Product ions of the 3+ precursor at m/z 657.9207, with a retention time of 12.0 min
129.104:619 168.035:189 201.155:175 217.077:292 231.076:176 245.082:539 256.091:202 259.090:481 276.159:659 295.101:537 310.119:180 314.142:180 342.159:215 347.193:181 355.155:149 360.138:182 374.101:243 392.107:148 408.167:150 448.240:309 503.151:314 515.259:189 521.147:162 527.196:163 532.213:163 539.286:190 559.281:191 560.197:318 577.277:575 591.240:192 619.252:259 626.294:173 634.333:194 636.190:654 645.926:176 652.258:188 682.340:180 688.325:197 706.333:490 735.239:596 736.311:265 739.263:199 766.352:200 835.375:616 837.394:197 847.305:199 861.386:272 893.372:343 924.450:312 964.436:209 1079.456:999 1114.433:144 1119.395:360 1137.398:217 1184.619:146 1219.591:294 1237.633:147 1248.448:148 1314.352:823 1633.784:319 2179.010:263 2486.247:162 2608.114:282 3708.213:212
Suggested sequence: DEEM[Oxidation]DVGTDEEEETAKE
Posterior probability: 90%
Calculated monoisotopic mass: 1970.7423 Da | Error: -1.0 ppm | Intensity explained: 47% | Backbone bonds with an ion: 12 of 16 | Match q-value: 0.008 | Order not shown by the fragments: D1-E2, E3-M4, G7-T8, K16-E17
Fragment assignments:
1079.456 → y9
276.159 → y2
636.190 → b5
835.375 → y7
735.239 → b6
577.277 → y5
245.082 → b2
706.333 → y6
259.090 → int EE
1119.395 → b10-H2O
503.151 → b4-H2O
448.240 → y4
217.077 → a2
619.252 → y11²⁺
1137.398 → b10
964.436 → y8
688.325 → y6-H2O
559.281 → y5-H2O
652.258 → precursor-NH3³⁺
360.138 → int EET
347.193 → y3
521.147 → b4
1248.448 → b11-H2O

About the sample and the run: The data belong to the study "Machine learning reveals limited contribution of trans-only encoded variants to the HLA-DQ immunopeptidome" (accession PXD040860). The analysed material came from Homo sapiens. The sample: run type: fraction series; strain: IHW09093; material: HLA-homozygous B lymphoblastoid cells; medium: RPMI with 15% fetal bovine serum and sodium pyruvate; extract: HLA-DQ-bound peptides (SPVL3 antibody affinity eluate); fraction: RP-HPLC fraction 17. Which protease was used? None; the peptides were measured undigested. Data were collected on TripleTOF 5600.